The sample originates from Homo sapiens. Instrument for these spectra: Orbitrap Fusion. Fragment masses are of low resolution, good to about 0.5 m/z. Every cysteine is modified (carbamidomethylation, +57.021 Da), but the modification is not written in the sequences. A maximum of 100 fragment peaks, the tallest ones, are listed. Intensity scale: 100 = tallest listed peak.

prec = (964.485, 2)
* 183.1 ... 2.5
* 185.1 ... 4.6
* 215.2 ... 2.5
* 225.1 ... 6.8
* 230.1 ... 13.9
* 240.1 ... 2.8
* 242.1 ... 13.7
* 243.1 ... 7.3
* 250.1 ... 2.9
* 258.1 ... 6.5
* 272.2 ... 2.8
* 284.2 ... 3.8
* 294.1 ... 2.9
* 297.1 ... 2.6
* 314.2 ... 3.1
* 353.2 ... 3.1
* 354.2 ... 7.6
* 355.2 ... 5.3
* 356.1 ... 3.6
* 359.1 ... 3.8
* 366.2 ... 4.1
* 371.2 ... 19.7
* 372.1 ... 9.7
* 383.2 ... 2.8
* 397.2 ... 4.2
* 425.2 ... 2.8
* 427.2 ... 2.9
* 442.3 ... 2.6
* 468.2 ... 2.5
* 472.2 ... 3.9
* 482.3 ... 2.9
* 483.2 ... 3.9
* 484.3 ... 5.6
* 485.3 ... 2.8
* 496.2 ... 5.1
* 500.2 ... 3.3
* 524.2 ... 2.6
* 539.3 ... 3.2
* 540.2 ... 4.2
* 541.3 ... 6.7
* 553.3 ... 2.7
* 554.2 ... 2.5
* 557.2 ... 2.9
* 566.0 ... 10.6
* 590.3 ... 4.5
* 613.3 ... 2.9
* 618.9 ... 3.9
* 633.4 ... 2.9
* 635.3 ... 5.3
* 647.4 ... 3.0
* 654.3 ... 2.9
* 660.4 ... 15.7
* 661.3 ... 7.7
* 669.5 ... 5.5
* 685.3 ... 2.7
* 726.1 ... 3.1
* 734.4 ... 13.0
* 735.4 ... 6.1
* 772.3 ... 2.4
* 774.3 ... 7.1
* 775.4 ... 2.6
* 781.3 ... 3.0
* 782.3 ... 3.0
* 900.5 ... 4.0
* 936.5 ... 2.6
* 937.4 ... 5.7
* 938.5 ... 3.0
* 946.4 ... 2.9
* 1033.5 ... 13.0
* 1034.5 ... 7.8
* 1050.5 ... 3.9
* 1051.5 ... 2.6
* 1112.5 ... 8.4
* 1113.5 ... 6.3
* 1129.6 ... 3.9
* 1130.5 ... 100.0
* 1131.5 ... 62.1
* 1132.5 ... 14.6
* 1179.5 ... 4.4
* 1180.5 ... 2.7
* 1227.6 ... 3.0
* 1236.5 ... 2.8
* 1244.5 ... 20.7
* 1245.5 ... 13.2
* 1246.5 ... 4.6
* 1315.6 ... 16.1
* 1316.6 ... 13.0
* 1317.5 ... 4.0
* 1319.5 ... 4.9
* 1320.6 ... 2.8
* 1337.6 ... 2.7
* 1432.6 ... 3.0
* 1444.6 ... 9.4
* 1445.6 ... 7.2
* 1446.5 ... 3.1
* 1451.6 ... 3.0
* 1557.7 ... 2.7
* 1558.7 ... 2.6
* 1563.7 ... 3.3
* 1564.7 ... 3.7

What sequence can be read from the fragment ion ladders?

Since the precursor at m/z 964.485 has charge 2+, its neutral mass is 1926.955 Da.

y series, reading in from the C-terminus, initial value water plus a proton (19.018):
y(n) 185.1: +166.1 = a stretch of undetermined residues
y(n) 272.2: +87.1 = S
y(n) 359.1: +86.9 = S
y(n) 472.2: +113.1 = L/I
y(n) 635.3: +163.1 = Y
y(n) 734.4: +99.1 = V
y(n) 936.5: +202.1 = a gap that may be A + M, or D + S, or T + T (this step gives no order)
y(n) 1033.5: +97.0 = P
y(n) 1130.5: +97.0 = P
y(n) 1244.5: +114.0 = N
y(n) 1315.6: +71.1 = A
y(n) 1444.6: +129.0 = E
y(n) 1557.7: +113.1 = L/I
Last y ion to whole peptide (MH+): 370.3 = a stretch of undetermined residues

b ladder, starting at 1.007 for a proton, read from the N-terminus:
b2 242.1: +241.1 = a gap that may be K/Q + L/I (this step gives no order)
b3 371.2: +129.1 = E
b4 484.3: +113.1 = L/I
b5 613.3: +129.0 = E

Combined: <241.1>ELEANPP<202.1>VYLSS<166.1>. These steps give only the mass of each gap. Mass does not tell L from I, so L stands for either.

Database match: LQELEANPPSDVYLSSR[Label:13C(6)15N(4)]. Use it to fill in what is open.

LQ weighs 241.143, for the gap of 241.1.
SD weighs 202.059, for the gap of 202.1.
R[Label:13C(6)15N(4)] weighs 166.109, for the gap of 166.1.
Peptide mass: 1926.956 Da (calculated).

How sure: 0.99
Peak annotations: 1130.5 y10 | 1131.5 y10 isotope | 1244.5 y11 | 371.2 b3 | 1315.6 y12 | 242.1 b2 | 1245.5 y11 isotope | 734.4 y6 | 1033.5 y9 | 1316.6 y12 isotope | 566.0 y10++ | 1444.6 y13 | 1112.5 y10-H2O | 1034.5 y9 isotope | 354.2 b3-NH3 | 1445.6 y13 isotope | 225.1 b2-NH3 | 735.4 y6 isotope | 484.3 b4 | 635.3 y5 | 185.1 y1 | 472.2 y4 | 359.1 y3 | 353.2 b3-H2O | 1227.6 y11-NH3 | 781.3 b7-NH3 | 613.3 b5 | 272.2 y2 | 1557.7 y14 | 936.5 y8 | 1558.7 y14 isotope